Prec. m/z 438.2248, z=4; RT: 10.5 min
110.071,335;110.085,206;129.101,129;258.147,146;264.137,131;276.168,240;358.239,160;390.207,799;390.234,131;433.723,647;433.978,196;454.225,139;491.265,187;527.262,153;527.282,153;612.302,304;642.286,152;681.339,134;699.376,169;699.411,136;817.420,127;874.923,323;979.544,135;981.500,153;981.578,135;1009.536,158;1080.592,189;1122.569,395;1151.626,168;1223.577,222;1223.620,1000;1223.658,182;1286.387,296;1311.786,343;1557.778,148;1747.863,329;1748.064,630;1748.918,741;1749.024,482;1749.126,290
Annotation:
276.168: y2
390.207: y3
527.262: y4
264.137: y4(2+)
642.286: y5
699.376: b6
1009.536: b8
1223.620: b10
612.302: b10(2+)
454.225: b11(3+)
1557.778: b13-18
433.723: precursor-18(4+)
110.071: imm H
433.978: precursor-18(4+) 13C
Plausible peptides:
* TREGVRYFVDHNTR, 90%
Theoretical neutral mass: 1748.8707 Da | Matched intensity: 41% | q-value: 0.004 | Protein: NEDD4-like E3 ubiquitin-protein ligase WWP1 (WWP1, Q9H0M0) | Measured neutral mass: 1748.870 Da | Stretches of unproven order: T1-R6, Y7-F8, T13-R14

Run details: Sample from Homo sapiens. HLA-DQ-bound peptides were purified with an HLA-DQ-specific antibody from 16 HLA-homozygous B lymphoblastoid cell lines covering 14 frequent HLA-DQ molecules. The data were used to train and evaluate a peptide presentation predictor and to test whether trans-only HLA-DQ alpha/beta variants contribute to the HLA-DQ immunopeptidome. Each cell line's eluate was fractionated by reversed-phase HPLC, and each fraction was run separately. Sample conditions: run type: fraction series; material: HLA-homozygous B lymphoblastoid cells; medium: RPMI with 15% fetal bovine serum and sodium pyruvate; extract: HLA-DQ-bound peptides (SPVL3 antibody affinity eluate); fraction: RP-HPLC fraction 18. Digestion: none; peptides measured without protease treatment. MS used: TripleTOF 5600.